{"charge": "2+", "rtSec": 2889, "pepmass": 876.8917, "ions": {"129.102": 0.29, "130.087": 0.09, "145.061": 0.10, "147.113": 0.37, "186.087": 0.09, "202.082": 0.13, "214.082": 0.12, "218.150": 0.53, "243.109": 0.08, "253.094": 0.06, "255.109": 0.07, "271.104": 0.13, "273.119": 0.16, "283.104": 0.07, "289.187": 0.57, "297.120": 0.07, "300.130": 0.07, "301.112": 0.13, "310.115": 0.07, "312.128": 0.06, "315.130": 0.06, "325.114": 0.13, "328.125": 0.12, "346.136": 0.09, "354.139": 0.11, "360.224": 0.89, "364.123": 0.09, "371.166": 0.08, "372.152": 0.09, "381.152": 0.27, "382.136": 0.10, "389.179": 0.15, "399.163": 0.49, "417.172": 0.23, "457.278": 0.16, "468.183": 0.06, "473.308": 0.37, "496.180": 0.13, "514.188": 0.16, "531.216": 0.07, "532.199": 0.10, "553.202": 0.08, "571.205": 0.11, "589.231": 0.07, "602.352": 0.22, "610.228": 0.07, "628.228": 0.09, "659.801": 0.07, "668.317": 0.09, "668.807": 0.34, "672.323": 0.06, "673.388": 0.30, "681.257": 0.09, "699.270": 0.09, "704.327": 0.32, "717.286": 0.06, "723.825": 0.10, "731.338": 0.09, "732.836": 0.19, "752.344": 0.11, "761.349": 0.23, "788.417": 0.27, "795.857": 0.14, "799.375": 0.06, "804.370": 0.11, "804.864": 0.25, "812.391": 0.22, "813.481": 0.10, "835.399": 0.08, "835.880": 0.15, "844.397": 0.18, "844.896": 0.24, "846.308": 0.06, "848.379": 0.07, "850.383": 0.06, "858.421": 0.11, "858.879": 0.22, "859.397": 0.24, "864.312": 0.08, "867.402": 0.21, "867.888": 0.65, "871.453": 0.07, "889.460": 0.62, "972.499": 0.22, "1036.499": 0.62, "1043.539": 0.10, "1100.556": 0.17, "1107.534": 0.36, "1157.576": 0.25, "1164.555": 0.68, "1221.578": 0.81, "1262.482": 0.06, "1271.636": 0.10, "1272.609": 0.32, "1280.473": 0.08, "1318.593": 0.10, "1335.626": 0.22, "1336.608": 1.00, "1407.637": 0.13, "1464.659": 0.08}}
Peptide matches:
1. GSSGGAN[Deamidated]GGAM[Oxidation]TDAEIAAAK - 99%
Modifications: deamidation on N7 and oxidation on M11
Elemental formula: C68H113N21O31S
Mass error: +3.2 ppm
Share of listed intensity explained: 77%
Backbone bonds with an ion: 19 of 19
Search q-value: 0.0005
Observed mass: 1751.769 Da
Interpreted peaks: y1 +K 147.113, y2 +A 218.150, y3 +A 289.187, y4 +A 360.224, y5 +I 473.308, y6 +E 602.352, y7 +A 673.388, y8 +D 788.417, y9 +T 889.460, y10 +M[Oxidation] 1036.499, y11 +A 1107.534, y12 +G 1164.555, y13 +G 1221.578, y14 +N[Deamidated] 1336.608, y14++ 668.807, y15 +A 1407.637, y15++ 704.327, y16 +G 1464.659, y16++ 732.836, y17++ +G 761.349, y18++ +S 804.864, y19++ +S 848.379, b2 +GS 145.061, b5 +SGG 346.136, b6 +A 417.172, b7 +N[Deamidated] 532.199, b10 +GGA 717.286, b11 +M[Oxidation] 864.312, b15 1280.473, y1-H2O 129.102, y1-NH3 130.087, y9-H2O 871.453, y10-CH4SO 972.499, y11-CH4SO 1043.539, y12-CH4SO 1100.556, y13-CH4SO 1157.576, y14-CH4SO 1272.609, y14-H2O 1318.593, y14-H2O++ 659.801, y15-CH4SO++ 672.323, y16-H2O++ 723.825, y17-H2O++ 752.344, y18-H2O++ 795.857, b3-H2O 214.082, b4-H2O 271.104, b5-H2O 328.125, b6-H2O 399.163, b7-H2O 514.188, b8-H2O 571.205, b9-H2O 628.228, b10-H2O 699.270, b11-H2O 846.308, a6 389.179, p-CH4SO++ 844.896, p-H2O++ 867.888, internal GGA 186.087, internal SGG 202.082, internal SGGA 273.119, internal GGAN[Deamidated] 301.112

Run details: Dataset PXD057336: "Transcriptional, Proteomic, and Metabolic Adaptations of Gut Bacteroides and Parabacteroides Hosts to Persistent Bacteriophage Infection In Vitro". Enzyme: trypsin. MS instrument: Orbitrap Exploris 480 | fragmentation: HCD.